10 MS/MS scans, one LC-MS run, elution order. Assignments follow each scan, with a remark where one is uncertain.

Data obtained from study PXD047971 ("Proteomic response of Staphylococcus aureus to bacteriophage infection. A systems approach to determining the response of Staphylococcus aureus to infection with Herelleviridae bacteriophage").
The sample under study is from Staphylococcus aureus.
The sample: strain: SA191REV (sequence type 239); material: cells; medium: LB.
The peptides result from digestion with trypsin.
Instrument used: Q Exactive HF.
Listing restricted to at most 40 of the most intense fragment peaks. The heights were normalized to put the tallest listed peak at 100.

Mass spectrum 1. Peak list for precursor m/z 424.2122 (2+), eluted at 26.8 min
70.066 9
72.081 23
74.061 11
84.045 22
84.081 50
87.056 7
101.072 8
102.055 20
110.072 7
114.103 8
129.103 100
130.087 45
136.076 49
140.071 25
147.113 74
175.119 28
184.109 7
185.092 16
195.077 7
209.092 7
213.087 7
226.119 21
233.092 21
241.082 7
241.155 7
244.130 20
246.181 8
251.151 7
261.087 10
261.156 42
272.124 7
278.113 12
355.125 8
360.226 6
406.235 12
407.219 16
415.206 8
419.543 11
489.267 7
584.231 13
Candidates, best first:
* QTEENVK: 0.85
Assigned peaks:
147.113  y1
246.181  y2
360.226  y3
489.267  y4
129.103  y1-H2O
130.087  y1-NH3
213.087  b2-NH3
584.231  b5-H2O
101.072  a1
415.206  precursor-H2O²⁺
72.081  V immonium
74.061  T immonium
84.045  E-H2O immonium
84.081  K-NH3 immonium
87.056  N immonium
102.055  E immonium

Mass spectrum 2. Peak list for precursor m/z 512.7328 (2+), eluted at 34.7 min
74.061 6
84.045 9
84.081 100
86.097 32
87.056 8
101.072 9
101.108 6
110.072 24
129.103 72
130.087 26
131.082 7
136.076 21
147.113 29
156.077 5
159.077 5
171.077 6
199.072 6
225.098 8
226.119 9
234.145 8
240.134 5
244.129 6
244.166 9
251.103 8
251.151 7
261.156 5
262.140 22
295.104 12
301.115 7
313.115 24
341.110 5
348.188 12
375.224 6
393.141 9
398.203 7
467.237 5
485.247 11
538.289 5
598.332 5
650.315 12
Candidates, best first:
* GTTDPYQDK: 0.75
Assigned peaks:
147.113  y1
262.140  y2
650.315  y5
159.077  b2
129.103  y1-H2O
130.087  y1-NH3
244.129  y2-H2O
131.082  a2
74.061  T immonium
84.045  Q-NH3 immonium
84.081  K-NH3 immonium
101.072  Q immonium
101.108  K immonium
136.076  Y immonium

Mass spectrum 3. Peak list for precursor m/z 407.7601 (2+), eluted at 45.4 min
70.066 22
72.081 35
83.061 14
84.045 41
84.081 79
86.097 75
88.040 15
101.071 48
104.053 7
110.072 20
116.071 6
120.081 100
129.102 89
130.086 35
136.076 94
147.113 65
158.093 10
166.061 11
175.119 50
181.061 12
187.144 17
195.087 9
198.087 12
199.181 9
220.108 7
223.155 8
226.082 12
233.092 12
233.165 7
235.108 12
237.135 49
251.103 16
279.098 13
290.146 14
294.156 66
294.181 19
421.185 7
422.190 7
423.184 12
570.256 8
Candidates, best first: no reliable match

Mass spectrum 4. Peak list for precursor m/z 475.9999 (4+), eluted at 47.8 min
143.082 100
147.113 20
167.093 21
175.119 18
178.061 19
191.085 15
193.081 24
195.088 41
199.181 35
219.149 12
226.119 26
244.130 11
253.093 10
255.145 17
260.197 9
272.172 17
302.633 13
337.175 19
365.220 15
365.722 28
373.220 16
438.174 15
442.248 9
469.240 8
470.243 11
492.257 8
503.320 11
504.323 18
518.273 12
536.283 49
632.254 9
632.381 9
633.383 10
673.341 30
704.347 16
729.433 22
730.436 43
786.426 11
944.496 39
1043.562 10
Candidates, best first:
* LIGHGQDHVGTLHYTPR: 0.99
Assigned peaks:
175.119  y1
272.172  y2
373.220  y3
536.283  y4
673.341  y5
337.175  y5²⁺
786.426  y6
944.496  y8
1043.562  y9
255.145  y2-NH3
518.273  y4-H2O
470.243  b9-H2O²⁺
199.181  a2
438.174  internal HGQD

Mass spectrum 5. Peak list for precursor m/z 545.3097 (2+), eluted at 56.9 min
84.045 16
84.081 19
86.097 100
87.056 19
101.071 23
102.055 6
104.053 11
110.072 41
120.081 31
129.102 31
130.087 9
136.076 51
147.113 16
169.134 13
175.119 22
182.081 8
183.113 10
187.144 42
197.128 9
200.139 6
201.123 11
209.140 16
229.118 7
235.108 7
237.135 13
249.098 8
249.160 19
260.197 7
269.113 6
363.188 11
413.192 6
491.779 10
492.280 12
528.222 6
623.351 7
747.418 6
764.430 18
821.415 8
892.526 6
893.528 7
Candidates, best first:
* TLQGTIISEK: 0.50
Assigned peaks:
147.113  y1
363.188  y3
747.418  y7
129.102  y1-H2O
130.087  y1-NH3
197.128  b2-H2O
187.144  a2
84.045  E-H2O immonium
84.081  K-NH3 immonium
86.097  L/I immonium
101.071  Q immonium
102.055  E immonium

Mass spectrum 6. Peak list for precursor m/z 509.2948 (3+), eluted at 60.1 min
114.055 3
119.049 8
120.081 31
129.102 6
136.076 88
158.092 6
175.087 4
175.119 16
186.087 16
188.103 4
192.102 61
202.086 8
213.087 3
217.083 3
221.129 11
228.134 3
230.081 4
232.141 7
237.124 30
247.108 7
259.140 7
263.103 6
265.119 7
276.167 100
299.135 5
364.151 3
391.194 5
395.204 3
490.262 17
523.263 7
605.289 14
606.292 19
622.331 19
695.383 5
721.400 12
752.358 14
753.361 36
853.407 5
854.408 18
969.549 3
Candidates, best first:
* LSEVKPLNIAQASR: 0.60
Assigned peaks:
175.119  y1
969.549  y9
158.092  y1-NH3
Probable co-eluting peptide: YTFDVDTR [z=2] - b2 265.119, y2 276.167, y3 391.194, y4 490.262, y5 605.289, y6 752.358, y7 853.407

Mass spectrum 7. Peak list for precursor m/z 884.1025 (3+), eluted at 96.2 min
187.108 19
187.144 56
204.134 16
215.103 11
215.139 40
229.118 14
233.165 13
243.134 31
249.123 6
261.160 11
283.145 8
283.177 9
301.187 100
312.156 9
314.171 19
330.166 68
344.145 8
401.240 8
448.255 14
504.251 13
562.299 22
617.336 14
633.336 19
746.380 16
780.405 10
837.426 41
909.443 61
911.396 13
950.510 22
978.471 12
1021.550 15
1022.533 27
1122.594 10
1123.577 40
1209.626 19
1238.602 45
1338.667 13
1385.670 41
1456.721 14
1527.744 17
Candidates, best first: no peptide assigned

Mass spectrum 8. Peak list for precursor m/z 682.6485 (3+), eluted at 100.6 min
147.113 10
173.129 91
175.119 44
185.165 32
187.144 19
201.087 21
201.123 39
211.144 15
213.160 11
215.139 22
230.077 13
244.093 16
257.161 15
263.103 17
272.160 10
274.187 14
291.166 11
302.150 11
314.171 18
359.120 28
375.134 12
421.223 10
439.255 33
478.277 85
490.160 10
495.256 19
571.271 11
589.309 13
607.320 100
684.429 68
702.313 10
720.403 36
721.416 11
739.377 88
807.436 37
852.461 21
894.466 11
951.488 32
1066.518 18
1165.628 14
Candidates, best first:
* VLDNEMMFDGSSIEGFVR: 0.99
Assigned peaks:
175.119  y1
274.187  y2
478.277  y4
607.320  y5
720.403  y6
807.436  y7
894.466  y8
951.488  y9
1066.518  y10
213.160  b2
571.271  b5
702.313  b6
257.161  y2-NH3
589.309  y5-H2O
185.165  a2
173.129  internal SI-CO
201.123  internal SI
230.077  internal DN
244.093  internal NE
263.103  internal FD
359.120  internal DNE
375.134  internal NEM
490.160  internal DNEM

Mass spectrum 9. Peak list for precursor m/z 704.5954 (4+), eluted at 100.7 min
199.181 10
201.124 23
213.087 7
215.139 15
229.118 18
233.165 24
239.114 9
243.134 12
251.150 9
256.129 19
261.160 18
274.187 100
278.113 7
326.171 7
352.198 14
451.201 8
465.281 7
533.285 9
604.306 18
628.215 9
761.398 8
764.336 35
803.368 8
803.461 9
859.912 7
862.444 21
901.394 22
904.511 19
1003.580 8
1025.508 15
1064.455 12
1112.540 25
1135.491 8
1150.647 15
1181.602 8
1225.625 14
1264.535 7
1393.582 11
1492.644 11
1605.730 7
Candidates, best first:
* SSVETLELTHLIVEEAYHC[Carbamidomethyl]GASDVR: 0.90
Assigned peaks:
274.187  y2
604.306  y6
764.336  y7
901.394  y8
451.201  y8²⁺
1064.455  y9
1135.491  y10
1264.535  y11
1393.582  y12
1492.644  y13
1605.730  y14
803.368  y14²⁺
859.912  y15²⁺
256.129  b3-H2O
201.124  internal VE-CO
215.139  internal TL
229.118  internal VE
239.114  internal TH
243.134  internal LE
251.150  internal HL
352.198  internal LTH
465.281  internal LTHL

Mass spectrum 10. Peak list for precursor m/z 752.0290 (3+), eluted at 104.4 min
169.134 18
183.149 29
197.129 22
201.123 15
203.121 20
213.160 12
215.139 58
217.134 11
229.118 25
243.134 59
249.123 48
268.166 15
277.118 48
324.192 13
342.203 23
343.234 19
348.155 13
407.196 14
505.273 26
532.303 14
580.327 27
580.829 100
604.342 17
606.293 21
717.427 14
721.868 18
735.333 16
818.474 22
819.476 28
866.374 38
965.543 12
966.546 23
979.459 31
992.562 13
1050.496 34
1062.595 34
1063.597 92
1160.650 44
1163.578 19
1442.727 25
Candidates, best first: unassigned
Some peaks fit a peptide that may have been co-isolated: ELVLAIMEAQMEK [z=2] - b2 243.134, b3 342.203, y3 407.196, y5 606.293, y6 735.333, y7 866.374, y8 979.459, y9 1050.496, y10 1163.578